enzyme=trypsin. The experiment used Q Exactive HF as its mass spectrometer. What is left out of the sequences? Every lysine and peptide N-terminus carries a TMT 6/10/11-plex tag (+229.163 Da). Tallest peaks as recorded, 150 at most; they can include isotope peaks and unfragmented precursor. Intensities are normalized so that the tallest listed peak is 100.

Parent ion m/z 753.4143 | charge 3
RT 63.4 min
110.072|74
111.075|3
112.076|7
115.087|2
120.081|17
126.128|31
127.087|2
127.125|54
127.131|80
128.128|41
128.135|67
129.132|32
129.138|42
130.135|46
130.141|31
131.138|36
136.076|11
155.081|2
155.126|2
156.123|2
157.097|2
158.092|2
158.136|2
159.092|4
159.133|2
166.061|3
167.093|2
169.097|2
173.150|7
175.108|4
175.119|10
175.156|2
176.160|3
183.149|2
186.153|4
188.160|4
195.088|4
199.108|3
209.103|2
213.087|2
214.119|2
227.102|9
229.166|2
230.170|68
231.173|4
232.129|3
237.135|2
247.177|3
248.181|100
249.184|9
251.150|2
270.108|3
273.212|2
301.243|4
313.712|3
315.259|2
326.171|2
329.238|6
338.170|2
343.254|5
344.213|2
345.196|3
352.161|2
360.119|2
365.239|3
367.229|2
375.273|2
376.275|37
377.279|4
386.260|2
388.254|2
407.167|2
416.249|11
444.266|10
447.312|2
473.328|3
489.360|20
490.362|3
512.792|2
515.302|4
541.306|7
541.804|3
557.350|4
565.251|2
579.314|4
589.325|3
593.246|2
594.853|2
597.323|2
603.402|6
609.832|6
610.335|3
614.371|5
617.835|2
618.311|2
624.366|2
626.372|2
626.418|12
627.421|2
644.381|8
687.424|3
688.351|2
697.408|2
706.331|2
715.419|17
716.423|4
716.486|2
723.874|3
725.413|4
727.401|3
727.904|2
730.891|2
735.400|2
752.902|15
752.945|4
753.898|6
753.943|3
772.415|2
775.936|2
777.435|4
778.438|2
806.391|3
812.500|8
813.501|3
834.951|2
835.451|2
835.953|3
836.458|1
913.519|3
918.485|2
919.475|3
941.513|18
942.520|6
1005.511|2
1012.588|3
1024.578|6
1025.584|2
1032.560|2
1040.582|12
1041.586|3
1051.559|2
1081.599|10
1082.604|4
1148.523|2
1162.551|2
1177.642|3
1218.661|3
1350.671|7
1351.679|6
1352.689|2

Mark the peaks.
127.131: reporter ion, 110.072: H immonium, 230.170: intact tag, 128.135: reporter ion, 127.125: reporter ion, 130.135: reporter ion, 129.138: reporter ion, 128.128: reporter ion, 376.275: y1, 131.138: reporter ion, 129.132: reporter ion, 126.128: reporter ion, 130.141: reporter ion, 489.360: y2, 941.513: b7, 715.419: b5, 626.418: y3, 1040.582: b8, 1081.599: y7, 444.266: b2, 227.102: int PE, 644.381: b4, 541.306: y7^2, 1024.578: y6, 942.520: b7+i, 609.832: y8^2, 329.238: b1, 716.423: b5+i, 377.279: y1+i, 301.243: a1, 557.350: b3, 159.092: W immonium, 1082.604: y7+i, 231.173: intact tag+i, 195.088: int HG, 610.335: y8^2+i, 111.075: H immonium+i, 1012.588: a8, 199.108: int PE-CO, 723.874: b12^2, 913.519: a7, 1041.586: b8+i, 270.108: int GPD, 589.325: b9^2, 541.804: y7^2+i, 1218.661: y8, 313.712: y3^2, 687.424: a5, 1177.642: b9, 490.362: y2+i, 617.835: b10^2, 512.792: y6^2, 697.408: b5-H2O, 407.167: int HGPD, 1025.584: y6+i, 251.150: int HL, 326.171: int PEV, 155.081: int GP, 627.421: y3+i, 167.093: int HG-CO, 237.135: int VH, 213.087: int PD, 626.372: b4-H2O, 169.097: int AP, 127.087: int GP-CO, 772.415: y11^2

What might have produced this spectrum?
#1 VDISAPEVHGPDWHLK - 99%

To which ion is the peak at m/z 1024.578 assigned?
The peak at m/z 1024.578 belongs to y6, i.e. the last 6 residues (PDWHLK), charge 1+.

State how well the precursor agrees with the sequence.
Computed m/z 753.4160, giving -2.2 ppm error.

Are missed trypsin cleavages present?
There are none.